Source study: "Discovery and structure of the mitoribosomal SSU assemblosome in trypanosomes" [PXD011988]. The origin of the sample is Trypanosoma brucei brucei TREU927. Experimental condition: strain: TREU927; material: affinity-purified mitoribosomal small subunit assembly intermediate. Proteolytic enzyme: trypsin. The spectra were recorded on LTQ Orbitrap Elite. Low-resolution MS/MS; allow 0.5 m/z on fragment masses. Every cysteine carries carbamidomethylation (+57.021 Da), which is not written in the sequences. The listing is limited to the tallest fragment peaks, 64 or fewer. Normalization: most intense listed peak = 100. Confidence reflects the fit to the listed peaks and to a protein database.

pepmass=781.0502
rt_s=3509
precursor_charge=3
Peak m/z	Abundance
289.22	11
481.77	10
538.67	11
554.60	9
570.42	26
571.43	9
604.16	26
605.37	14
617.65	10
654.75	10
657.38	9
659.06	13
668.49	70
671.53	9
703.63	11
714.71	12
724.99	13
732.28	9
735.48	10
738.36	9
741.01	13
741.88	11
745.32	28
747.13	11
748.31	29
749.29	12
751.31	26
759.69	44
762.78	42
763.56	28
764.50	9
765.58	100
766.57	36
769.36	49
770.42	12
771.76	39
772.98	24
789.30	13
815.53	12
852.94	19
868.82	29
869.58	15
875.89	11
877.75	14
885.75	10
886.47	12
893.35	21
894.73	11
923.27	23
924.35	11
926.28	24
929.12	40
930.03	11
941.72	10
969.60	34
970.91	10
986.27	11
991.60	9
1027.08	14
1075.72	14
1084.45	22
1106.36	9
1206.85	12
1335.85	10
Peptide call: VAVLNSLHQLMELQCNSN[Deamidated]NR, 65%; else VAVLNSLHQLMELQCN[Deamidated]SNNR, 15%; else VAVLNSLHQLMELQCNSNNR[Deamidated], 15%; else VAVLNSLHQLMELQCNSNN[Deamidated]R, 5%
Peak assignments (top candidate): y6 at 765.58; b12++ at 668.49; y6 M+1 at 766.57; b17++ at 969.60; y6-NH3 or y19+++ at 748.31; b11++ at 604.16; b16++ at 926.28; y15++ at 923.27; b19++ at 1084.45; y7 at 893.35; b18++ at 1027.08; b10 at 1075.72; b13++ at 724.99; b14++ at 789.30; b11 at 1206.85; b10++ at 538.67; y2 at 289.22; b9++ at 481.77; b12 at 1335.85